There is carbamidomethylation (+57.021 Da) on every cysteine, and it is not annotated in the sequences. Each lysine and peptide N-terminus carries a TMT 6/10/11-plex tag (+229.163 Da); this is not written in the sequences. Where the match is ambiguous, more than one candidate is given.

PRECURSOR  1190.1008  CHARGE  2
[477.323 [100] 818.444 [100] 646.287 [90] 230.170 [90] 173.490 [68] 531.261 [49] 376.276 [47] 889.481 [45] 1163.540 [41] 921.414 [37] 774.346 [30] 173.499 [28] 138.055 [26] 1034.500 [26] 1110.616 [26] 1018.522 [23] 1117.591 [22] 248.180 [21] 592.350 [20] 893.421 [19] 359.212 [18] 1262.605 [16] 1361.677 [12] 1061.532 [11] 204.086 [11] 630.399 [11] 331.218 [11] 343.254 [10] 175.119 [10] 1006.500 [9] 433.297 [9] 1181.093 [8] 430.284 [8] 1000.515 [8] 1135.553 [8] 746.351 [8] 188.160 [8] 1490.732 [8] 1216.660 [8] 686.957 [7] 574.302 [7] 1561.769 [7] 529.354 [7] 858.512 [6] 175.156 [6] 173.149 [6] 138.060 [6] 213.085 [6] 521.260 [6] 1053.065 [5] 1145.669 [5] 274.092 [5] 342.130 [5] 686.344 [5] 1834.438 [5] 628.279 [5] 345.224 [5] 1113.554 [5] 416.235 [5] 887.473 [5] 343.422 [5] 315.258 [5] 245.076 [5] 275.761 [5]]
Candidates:
1) EGDDQFLEVVEAPEDTK - 99%
Mods: only the fixed ones
Formula: C98[13C]8H165N21[15N]2O38
Calculated mass: 2378.1895 Da
Error: -1.0 ppm
Cleavages seen: 15 of 16
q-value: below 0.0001
Marked peaks: 376.276: y1, 477.323: y2, 592.350: y3, 818.444: y5, 889.481: y6, 1018.522: y7, 1117.591: y8, 1216.660: y9, 359.212: b1, 416.235: b2, 531.261: b3, 646.287: b4, 774.346: b5, 921.414: b6, 1034.500: b7, 1163.540: b8, 1262.605: b9, 1361.677: b10, 1490.732: b11, 1561.769: b12, 1000.515: y7-H2O, 628.279: b4-H2O, 331.218: a1, 746.351: a5, 893.421: a6, 1006.500: a7, 1135.553: a8, 1181.093: p-H2O++, 245.076: ED internal, 342.130: PED internal, 230.170: cleaved tag

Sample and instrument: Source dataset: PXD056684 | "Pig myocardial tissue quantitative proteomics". Origin (species): Sus scrofa domesticus. Sample details: strain: Large White; material: myocardial tissue. For digestion, trypsin was used. The instrument was Orbitrap Fusion, and the fragmentation method was HCD.